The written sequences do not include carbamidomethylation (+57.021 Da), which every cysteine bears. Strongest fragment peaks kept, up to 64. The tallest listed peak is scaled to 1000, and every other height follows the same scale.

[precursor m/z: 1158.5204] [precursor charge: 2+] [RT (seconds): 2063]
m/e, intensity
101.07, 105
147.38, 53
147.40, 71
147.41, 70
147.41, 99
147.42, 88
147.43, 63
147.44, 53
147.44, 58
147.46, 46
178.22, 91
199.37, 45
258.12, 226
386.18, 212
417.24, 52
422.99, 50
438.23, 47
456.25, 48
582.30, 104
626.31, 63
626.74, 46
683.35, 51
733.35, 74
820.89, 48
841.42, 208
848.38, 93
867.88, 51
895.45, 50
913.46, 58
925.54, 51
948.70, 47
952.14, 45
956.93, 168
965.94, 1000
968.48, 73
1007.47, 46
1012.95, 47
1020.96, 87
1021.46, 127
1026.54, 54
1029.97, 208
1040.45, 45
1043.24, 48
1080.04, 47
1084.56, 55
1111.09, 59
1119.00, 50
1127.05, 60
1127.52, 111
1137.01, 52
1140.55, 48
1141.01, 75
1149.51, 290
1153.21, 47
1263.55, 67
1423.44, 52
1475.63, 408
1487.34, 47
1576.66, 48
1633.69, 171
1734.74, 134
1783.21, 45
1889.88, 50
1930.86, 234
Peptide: AWQPVTGTPDSNDVDSNDLER
Chance of being right: 0.99
Elemental formula: C96H146N28O39
Calculated mass: 2315.0302 Da
Intensity explained: 65%
Fragment assignments: y18^2 (965.94) | y13 (1475.63) | parent-H2O^2 (1149.51) | y18 (1930.86) | b2 (258.12) | b3 (386.18) | y19^2 (1029.97) | b8 (841.42) | y15 (1633.69) | y18-H2O^2 (956.93) | y16 (1734.74) | y19-NH3^2 (1021.46) | immonium Q (101.07) | b5 (582.30) | y7 (848.38) | y19-H2O^2 (1020.96) | y6 (733.35) | y11 (1263.55) | y3 (417.24) | b6 (683.35) | y16^2 (867.88) | b11 (1140.55) | internal PVTGT (456.25) | y14 (1576.66)

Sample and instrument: Sample details: run type: standard. Acquired with HCD fragmentation. Material: synthetic peptides.